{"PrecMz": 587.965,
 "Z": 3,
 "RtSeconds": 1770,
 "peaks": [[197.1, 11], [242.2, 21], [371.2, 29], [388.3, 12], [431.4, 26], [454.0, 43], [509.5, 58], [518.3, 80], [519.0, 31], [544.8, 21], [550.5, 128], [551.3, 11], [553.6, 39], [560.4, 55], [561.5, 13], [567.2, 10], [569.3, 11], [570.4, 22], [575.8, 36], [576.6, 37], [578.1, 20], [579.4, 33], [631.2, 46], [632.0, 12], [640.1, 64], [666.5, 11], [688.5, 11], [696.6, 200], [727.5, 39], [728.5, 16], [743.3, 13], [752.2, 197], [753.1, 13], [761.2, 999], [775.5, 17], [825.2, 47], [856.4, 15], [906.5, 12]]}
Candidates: {"LKEIQDEMSKEQQR": "secure, 99%"}
Mods: none
Theoretical neutral mass: 1760.8727 Da
Share of listed intensity explained: 84%
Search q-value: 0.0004
Source protein: UspA domain-containing protein (A0A8W8LQ90)
Protein positions: 56-69
Taxon: Magallana gigas
Observed mass: 1760.873 Da
Peak identities: b2 242.2, b3 371.2, y3 431.4, y7^2 454.0, y8-H2O^2 509.5, y8^2 518.3, y13^3 550.5, y4 560.4, y4 iso1 561.5, y9^2 575.8, y10^2 640.1, y11^2 696.6, b6 727.5, b6 iso1 728.5, y12-H2O^2 752.2, y12^2 761.2, y13^2 825.2, y7 906.5

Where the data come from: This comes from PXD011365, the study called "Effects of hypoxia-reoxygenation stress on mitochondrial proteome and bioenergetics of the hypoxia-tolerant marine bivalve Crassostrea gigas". This sample is of Magallana gigas origin. Conditions of this sample: material: gill mitochondria. The digestion used trypsin. The method of fragmentation was CID. Fragment masses are of low resolution, good to about 0.5 m/z.